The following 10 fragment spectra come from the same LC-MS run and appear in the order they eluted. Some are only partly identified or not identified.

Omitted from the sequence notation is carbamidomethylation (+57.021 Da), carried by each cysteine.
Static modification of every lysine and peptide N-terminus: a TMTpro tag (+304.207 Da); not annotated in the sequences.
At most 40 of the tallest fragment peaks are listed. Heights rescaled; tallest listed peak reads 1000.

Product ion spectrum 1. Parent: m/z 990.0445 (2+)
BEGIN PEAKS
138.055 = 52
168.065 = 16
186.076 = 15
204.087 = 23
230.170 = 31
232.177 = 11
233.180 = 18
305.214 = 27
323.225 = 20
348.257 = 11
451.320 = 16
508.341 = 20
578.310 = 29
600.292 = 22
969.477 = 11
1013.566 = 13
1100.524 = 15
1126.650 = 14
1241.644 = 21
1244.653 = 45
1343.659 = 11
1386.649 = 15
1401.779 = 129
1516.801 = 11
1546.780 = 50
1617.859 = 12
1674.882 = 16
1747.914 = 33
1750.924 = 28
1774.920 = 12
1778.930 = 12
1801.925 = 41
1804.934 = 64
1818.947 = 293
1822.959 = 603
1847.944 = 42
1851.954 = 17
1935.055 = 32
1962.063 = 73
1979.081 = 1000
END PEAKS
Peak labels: nothing assigned
First choice: no confident match

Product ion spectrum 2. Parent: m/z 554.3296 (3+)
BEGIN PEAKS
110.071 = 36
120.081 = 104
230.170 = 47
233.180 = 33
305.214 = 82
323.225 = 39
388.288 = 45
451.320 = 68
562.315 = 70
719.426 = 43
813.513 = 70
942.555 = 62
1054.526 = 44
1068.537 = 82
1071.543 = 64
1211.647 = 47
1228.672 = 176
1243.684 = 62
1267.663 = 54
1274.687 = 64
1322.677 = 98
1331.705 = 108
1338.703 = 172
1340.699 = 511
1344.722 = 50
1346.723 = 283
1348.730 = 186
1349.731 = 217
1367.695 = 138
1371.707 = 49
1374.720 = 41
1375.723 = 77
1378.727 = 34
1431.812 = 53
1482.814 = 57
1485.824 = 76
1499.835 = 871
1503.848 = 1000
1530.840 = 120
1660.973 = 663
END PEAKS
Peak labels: nothing assigned
First choice: no confident match

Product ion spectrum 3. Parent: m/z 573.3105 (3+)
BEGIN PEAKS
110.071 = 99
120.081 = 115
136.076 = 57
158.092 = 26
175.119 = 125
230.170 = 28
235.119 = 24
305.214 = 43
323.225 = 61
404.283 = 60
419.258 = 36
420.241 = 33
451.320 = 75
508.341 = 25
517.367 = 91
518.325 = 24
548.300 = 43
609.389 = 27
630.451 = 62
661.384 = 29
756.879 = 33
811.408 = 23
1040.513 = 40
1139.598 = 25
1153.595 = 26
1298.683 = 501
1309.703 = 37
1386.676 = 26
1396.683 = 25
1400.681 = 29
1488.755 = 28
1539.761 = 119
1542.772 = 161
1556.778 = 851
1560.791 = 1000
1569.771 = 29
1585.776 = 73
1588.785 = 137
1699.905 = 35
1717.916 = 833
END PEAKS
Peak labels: nothing assigned
First choice: no reliable match

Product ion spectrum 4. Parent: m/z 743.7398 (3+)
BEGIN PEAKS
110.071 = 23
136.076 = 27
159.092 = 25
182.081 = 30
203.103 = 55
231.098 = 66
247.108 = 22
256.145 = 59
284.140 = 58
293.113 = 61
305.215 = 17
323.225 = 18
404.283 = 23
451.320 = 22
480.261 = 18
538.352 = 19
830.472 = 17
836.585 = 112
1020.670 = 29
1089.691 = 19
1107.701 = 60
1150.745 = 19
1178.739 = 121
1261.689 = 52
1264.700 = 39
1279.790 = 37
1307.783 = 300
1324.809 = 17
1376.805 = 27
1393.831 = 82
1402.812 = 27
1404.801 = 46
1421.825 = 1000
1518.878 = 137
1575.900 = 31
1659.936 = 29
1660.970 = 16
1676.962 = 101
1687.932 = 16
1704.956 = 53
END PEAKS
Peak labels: {"y(1)": 182.081, "b(1)": 404.283, "b(2)": 836.585, "b(4)": 1020.670, "b(5)": 1107.701, "b(6)": 1178.739, "b(7)": 1307.783, "b(8)": 1421.825, "b(9)": 1518.878, "b(10)": 1704.956, "y(2)-H2O": 293.113, "b(5)-H2O": 1089.691, "b(8)-NH3": 1404.801, "b(10)-NH3": 1687.932, "a(6)": 1150.745, "a(7)": 1279.790, "a(8)": 1393.831, "a(10)": 1676.962, "int TE-CO": 203.103, "int TE": 231.098, "int PW-CO": 256.145, "int PW": 284.140, "Imm-Y": 136.076, "Imm-W": 159.092, "tag ion": 305.215}
First choice: VKPSSAENPWLTEY
Chance of being right: 0.99
Next best: none found
Chemical formula: C90[13C]14H159N19[15N]4O30 | Calculated monoisotopic mass: 2228.1974 Da | Mass error: +0.1 ppm | Intensity explained: 87% | Backbone bonds with an ion: 10 of 13 | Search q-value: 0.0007 | Peptide ends: one end was not made by the enzyme

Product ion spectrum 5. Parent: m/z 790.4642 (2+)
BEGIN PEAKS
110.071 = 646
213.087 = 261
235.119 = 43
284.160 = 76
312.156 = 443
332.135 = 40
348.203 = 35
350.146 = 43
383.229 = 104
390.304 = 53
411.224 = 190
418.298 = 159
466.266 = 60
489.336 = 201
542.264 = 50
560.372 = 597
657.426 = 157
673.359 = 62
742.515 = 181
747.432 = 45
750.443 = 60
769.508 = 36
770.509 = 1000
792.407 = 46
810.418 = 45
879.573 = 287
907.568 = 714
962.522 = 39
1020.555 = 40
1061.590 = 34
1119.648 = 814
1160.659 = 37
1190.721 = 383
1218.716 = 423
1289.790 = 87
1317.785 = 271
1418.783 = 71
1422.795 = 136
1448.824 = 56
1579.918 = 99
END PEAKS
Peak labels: {"y(6)": 673.359, "y(7)": 810.418, "y(9)": 1020.555, "b(1)": 418.298, "b(2)": 489.336, "b(3)": 560.372, "b(4)": 657.426, "b(5)": 770.509, "b(6)": 907.568, "b(8)": 1119.648, "b(9)": 1218.716, "b(10)": 1317.785, "b(11)": 1448.824, "y(7)-H2O": 792.407, "a(1)": 390.304, "a(5)": 742.515, "a(6)": 879.573, "a(9)": 1190.721, "a(10)": 1289.790, "parent": 1579.918, "int PD": 213.087, "int HP": 235.119, "int PDV": 312.156, "int PIH": 348.203, "int HPD": 350.146, "int PDVV": 411.224, "int PDVVM": 542.264, "Imm-H": 110.071}
First choice: LAAPIHPDVVML
Chance of being right: 0.99
Next best: none found
Chemical formula: C67[13C]7H123N15[15N]2O18S | Calculated monoisotopic mass: 1578.9128 Da | Mass error: +0.6 ppm | Intensity explained: 91% | Backbone bonds with an ion: 10 of 11 | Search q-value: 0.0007 | Peptide ends: one end was not made by the enzyme

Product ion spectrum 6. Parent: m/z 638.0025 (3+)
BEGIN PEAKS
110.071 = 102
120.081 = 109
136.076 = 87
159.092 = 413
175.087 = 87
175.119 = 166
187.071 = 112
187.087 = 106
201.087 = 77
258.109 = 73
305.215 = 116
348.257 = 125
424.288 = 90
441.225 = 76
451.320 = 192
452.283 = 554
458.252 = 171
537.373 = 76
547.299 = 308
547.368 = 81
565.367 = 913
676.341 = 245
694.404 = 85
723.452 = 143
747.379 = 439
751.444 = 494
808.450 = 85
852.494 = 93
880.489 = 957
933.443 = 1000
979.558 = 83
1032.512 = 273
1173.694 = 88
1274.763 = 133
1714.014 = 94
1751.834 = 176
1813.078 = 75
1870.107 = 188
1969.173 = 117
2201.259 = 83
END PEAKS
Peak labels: {"y(1)": 175.119, "y(4)": 547.299, "y(5)": 676.341, "y(6)": 747.379, "y(8)": 933.443, "y(9)": 1032.512, "b(1)": 452.283, "b(2)": 565.367, "b(3)": 751.444, "b(4)": 880.489, "b(5)": 979.558, "y(3)-H2O": 458.252, "a(1)": 424.288, "a(2)": 537.373, "a(3)": 723.452, "a(4)": 852.494, "int GE": 187.071, "int EA": 201.087, "int GEA": 258.109, "Imm-F": 120.081, "Imm-W": 159.092, "tag ion": 305.215}
First choice: FLWEVGEAEAW(+15.99)VR
Chance of being right: 0.70
Next best: none found

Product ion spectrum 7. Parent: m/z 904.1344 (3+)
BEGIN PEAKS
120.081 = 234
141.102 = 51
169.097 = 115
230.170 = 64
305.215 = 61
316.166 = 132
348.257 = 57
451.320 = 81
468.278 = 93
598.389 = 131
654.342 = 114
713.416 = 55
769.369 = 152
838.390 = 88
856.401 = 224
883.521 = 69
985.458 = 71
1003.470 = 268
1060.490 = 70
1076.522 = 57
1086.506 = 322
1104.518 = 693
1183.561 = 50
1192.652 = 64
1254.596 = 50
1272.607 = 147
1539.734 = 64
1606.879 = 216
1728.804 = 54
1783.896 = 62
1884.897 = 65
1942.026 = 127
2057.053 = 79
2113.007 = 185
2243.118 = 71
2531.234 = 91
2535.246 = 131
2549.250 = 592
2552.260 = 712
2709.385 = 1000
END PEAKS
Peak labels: nothing assigned
First choice: no reliable match

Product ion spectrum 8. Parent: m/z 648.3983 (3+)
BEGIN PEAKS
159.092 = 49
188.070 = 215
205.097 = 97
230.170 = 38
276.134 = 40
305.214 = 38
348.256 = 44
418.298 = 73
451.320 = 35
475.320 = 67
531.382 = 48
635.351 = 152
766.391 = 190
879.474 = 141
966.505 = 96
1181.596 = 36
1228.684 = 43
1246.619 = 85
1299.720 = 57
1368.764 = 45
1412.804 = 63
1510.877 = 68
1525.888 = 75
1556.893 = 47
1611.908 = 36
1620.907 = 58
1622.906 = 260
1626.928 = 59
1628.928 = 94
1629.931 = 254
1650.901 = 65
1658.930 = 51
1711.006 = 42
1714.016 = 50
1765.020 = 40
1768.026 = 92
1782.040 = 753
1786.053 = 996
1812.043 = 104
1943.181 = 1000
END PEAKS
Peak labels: {"y(1)": 451.320, "y(9)": 1228.684, "y(10)": 1299.720, "y(11)": 1412.804, "y(12)": 1525.888, "b(1)": 418.298, "b(2)": 531.382, "parent": 1943.181, "tag ion": 305.214}
First choice: LLLATIEAINGGK with a sodium ion in place of a proton (+21.982 Da); the site is not settled
Chance of being right: 0.40
Next best: none found

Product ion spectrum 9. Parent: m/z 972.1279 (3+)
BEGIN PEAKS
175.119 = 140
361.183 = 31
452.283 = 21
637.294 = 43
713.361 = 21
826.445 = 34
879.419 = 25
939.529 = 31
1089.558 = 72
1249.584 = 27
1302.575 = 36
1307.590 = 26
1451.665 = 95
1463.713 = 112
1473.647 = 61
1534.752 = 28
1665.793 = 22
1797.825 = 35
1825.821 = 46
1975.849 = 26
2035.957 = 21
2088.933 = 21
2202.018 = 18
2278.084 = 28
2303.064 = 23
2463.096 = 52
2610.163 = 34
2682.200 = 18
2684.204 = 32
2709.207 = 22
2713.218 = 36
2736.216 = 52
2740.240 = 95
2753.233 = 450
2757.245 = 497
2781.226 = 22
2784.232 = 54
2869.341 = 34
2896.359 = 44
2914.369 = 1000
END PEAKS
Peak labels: {"y(1)": 175.119, "y(3)": 361.183, "y(5)": 637.294, "y(7)": 879.419, "y(9)": 1089.558, "y(10)": 1249.584, "y(12)": 1451.665, "y(18)": 1975.849, "y(19)": 2088.933, "y(20)": 2202.018, "y(21)": 2303.064, "y(22)": 2463.096, "b(1)": 452.283, "b(3)": 713.361, "b(4)": 826.445, "b(5)": 939.529, "b(11)": 1463.713, "b(12)": 1534.752, "b(13)": 1665.793, "b(14)": 1825.821, "b(16)": 2035.957, "b(18)": 2278.084, "b(22)": 2740.240, "a(14)": 1797.825, "parent": 2914.369}
First choice: FCTLLGGTTADAMCPILEFEADR plus a sodium ion in place of a proton (+21.982 Da), site not determined
Chance of being right: 0.90
Next best: none found

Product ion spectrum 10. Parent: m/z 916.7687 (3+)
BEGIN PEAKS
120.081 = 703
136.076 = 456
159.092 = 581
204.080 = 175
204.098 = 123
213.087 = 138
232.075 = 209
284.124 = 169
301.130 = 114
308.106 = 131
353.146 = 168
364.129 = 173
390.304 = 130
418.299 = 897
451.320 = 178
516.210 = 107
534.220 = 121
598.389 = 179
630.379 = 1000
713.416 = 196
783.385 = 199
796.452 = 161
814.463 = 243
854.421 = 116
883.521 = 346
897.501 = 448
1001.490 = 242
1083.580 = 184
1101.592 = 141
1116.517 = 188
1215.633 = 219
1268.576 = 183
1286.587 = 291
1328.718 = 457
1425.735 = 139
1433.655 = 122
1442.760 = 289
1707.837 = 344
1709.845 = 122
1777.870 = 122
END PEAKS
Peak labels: {"y(2)": 204.098, "y(3)": 364.129, "b(1)": 418.299, "b(3)": 630.379, "b(5)": 814.463, "b(7)": 1101.592, "b(8)": 1215.633, "b(9)": 1328.718, "b(10)": 1442.760, "b(5)-H2O": 796.452, "b(6)-H2O": 897.501, "b(7)-H2O": 1083.580, "b(10)-NH3": 1425.735, "a(1)": 390.304, "int CA-CO": 204.080, "int PD": 213.087, "int CA": 232.075, "int PDA": 284.124, "int WN": 301.130, "int FC": 308.106, "int PDASY": 534.220, "Imm-F": 120.081, "Imm-Y": 136.076, "Imm-W": 159.092}
First choice: IPDPSTWNLNPDASYVYFCAN
Chance of being right: 0.90
Next best: none found
Chemical formula: C119[13C]7H179N27[15N]2O38S | Calculated monoisotopic mass: 2747.2862 Da | Mass error: -0.7 ppm | Intensity explained: 70% | Backbone bonds with an ion: 9 of 20 | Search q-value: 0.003 | Peptide ends: one end was not made by the enzyme

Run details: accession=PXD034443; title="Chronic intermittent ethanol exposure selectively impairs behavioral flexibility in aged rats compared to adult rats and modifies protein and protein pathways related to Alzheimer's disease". In terms of species, the sample is from Rattus norvegicus. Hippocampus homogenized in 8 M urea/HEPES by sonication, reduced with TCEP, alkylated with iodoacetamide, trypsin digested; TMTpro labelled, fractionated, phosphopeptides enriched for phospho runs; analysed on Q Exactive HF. The sample: material: hippocampus; time: aged (70 weeks old at start); tmt mix: ethanol gavage and water gavage rats; fraction: 6. Cleaved with trypsin. Source instrument: Q Exactive HF.